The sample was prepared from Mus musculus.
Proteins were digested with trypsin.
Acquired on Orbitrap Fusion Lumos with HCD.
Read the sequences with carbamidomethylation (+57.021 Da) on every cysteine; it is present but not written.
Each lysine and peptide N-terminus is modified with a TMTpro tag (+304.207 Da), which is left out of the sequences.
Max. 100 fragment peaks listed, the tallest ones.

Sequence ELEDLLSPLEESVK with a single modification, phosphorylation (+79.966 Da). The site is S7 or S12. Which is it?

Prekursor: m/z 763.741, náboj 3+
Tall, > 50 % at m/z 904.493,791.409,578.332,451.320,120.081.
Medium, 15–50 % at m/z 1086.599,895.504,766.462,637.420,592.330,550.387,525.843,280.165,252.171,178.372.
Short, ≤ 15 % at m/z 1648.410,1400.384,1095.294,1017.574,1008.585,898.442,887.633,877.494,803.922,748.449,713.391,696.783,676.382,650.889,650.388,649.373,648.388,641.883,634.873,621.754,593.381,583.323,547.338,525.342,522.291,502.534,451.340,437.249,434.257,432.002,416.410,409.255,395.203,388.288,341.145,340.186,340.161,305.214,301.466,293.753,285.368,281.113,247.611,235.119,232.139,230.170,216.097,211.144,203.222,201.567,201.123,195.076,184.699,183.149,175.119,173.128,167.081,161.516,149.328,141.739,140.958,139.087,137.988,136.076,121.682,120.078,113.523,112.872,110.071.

Evidence: y3 at 637.420, y4 at 766.462 and y5 at 895.504. Fits S7. Does not fit S12. Site: S7. Peptide: ELEDLLS[+79.9663]PLEESVK.

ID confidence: confident
Peak labels:
183.149	internal PL-28
211.144	internal PL
305.214	whole tag
340.186	internal PLE
434.257	b1
451.320	y1
547.338	b2
550.387	y2
637.420	y3
648.388	a3
676.382	b3
748.449	y4-18
766.462	y4
791.409	b4
877.494	y5-18
895.504	y5
904.493	b5
1008.585	y6
1017.574	b6
1086.599	b7-98